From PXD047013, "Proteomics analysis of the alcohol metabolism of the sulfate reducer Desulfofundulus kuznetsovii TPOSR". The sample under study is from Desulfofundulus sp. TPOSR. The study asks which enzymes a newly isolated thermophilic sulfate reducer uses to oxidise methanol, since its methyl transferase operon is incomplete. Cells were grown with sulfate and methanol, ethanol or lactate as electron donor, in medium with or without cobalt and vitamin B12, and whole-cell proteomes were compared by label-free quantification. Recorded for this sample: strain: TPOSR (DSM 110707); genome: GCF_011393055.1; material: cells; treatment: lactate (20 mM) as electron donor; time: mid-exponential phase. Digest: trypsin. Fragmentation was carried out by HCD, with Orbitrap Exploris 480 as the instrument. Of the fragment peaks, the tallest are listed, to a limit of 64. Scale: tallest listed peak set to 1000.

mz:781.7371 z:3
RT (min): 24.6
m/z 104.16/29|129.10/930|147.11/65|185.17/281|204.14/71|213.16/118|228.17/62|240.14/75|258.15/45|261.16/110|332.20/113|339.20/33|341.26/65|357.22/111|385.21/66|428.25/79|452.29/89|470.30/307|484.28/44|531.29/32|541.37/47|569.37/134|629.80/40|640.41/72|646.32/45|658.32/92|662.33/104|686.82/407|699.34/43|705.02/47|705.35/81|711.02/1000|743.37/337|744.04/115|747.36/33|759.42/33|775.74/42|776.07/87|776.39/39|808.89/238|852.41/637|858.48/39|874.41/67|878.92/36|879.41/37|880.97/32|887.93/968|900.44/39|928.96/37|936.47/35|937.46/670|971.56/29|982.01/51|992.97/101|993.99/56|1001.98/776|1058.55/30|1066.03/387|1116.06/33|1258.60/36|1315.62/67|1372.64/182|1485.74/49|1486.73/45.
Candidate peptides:
- LVKEVASMLGGGGGGRPDMAQAGGK, secure
Elemental formula: C97H167N31O32S2
Calculated mass: 2342.1835 Da
Precursor error: +2.6 ppm
Bonds covered: 18 of 24
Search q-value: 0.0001
Precursor neutral mass: 2342.189 Da
Annotated peaks:
129.10: y1-H2O+
147.11: y1+
185.17: a2+
204.14: y2+
213.16: b2+
228.17: int. VK
240.14: int. KE-H2O
258.15: int. KE
261.16: y3+
332.20: y4+
339.20: int. VKE-H2O
341.26: b3+
357.22: int. VKE
428.25: int. KEVA
452.29: b4-H2O+
470.30: b4+
531.29: y6+
541.37: a5+
569.37: b5+
629.80: y14++
640.41: b6+
658.32: y15++
662.33: y7+
686.82: y16++
711.02: y23+++
743.37: y17++
744.04: y24+++
775.74: parent-H2O+++
776.07: parent-H2O+++ iso1
808.89: y18++
852.41: y19++
858.48: b8+
874.41: y9+
878.92: y20-H2O++
879.41: y20-NH3++
887.93: y20++
937.46: y21++
971.56: b9+
992.97: y22-H2O++
1001.98: y22++
1066.03: y23++
1258.60: y14+
1315.62: y15+
1372.64: y16+
1485.74: y17+